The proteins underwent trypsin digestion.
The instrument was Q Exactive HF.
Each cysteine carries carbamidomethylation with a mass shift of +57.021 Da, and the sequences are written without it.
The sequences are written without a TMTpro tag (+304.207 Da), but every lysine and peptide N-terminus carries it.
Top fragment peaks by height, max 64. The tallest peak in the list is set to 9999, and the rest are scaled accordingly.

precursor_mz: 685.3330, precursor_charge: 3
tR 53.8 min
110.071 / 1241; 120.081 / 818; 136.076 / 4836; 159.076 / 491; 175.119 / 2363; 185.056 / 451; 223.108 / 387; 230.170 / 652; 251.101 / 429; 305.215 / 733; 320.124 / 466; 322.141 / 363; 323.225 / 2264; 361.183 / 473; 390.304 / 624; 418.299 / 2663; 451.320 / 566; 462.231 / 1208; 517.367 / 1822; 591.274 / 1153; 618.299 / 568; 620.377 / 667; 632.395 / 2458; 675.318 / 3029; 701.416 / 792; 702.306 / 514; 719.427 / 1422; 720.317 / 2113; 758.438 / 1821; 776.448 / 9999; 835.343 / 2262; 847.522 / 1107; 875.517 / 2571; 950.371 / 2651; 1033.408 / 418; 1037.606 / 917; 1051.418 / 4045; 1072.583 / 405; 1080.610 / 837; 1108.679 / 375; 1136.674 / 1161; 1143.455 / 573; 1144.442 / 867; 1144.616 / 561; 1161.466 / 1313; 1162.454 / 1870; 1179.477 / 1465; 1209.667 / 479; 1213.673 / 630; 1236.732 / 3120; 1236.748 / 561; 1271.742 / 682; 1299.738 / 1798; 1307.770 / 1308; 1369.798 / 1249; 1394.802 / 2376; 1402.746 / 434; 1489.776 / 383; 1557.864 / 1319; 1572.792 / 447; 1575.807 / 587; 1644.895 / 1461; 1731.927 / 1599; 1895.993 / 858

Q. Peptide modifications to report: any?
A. None.

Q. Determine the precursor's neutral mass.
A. In daltons, 2052.977, from (m/z − 1.00728) × 3.

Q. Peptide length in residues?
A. Number of residues: 16.

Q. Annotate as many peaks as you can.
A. 175.12: y1+; 361.18: y3+; 462.23: y4+; 591.27: y5+; 720.32: y6+; 835.34: y7+; 950.37: y8+; 1051.42: y9+; 1179.48: y10+; 418.30: b1+; 517.37: b2+; 632.40: b3+; 719.43: b4+; 776.45: b5+; 875.52: b6+; 223.11: y4-NH3++; 702.31: y6-H2O+; 1033.41: y9-H2O+; 1161.47: y10-H2O+; 1162.45: y10-NH3+; 701.42: b4-H2O+; 758.44: b5-H2O+; 390.30: a1+; 847.52: a6+; 305.22: tag ion

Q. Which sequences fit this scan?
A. IVDSGVQTDDEETADR
Estimated confidence: almost certain
Also possible: none found

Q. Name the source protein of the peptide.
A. Protein piccolo (Pclo, Q9JKS6), residues 3385 to 3400.

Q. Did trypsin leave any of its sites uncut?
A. None.

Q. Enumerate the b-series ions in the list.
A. b1, b2, b3, b4, b5 and b6.